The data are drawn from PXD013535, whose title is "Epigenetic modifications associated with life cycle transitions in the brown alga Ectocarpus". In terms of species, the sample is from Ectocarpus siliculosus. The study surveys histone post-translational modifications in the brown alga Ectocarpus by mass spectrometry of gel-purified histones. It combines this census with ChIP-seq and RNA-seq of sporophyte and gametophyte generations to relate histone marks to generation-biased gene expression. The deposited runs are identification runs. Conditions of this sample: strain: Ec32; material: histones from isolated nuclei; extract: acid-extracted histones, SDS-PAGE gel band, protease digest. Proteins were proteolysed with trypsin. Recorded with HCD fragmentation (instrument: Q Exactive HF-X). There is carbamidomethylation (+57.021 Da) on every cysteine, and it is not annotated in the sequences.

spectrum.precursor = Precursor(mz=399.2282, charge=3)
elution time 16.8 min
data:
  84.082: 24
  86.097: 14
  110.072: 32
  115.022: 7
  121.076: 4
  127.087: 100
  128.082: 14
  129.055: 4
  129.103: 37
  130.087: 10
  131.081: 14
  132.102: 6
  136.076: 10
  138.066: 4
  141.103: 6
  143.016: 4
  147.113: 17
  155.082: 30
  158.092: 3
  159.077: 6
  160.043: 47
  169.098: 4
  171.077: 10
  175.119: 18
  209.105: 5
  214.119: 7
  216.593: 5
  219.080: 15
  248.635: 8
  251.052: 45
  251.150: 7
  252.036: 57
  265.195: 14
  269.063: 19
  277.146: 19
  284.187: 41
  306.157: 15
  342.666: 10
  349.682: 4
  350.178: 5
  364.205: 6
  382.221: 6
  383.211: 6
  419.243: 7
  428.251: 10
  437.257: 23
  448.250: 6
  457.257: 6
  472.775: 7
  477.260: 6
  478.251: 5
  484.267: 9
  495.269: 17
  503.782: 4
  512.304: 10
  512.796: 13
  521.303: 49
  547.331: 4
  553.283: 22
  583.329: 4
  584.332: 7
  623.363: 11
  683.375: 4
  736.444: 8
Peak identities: immonium K-NH3 84.082, immonium L/I 86.097, immonium H 110.072, a2 127.087, y1-H2O 129.103, y1-NH3 130.087, y1 147.113, b2 155.082, internal PAH 306.157, internal PAHL 419.243, y7++ 437.257, y8++ 472.775, y4-H2O 477.260, y4 495.269, y9++ 521.303, y5 623.363, y6 736.444
Peptide candidates:
  GPPAHLKPNHK [0.99]
Explained intensity: 43%
Bonds covered: 7 of 10
Species: Ectocarpus siliculosus
Precursor neutral mass: 1194.663 Da
Order taken from the database: G1-P2, P8-H10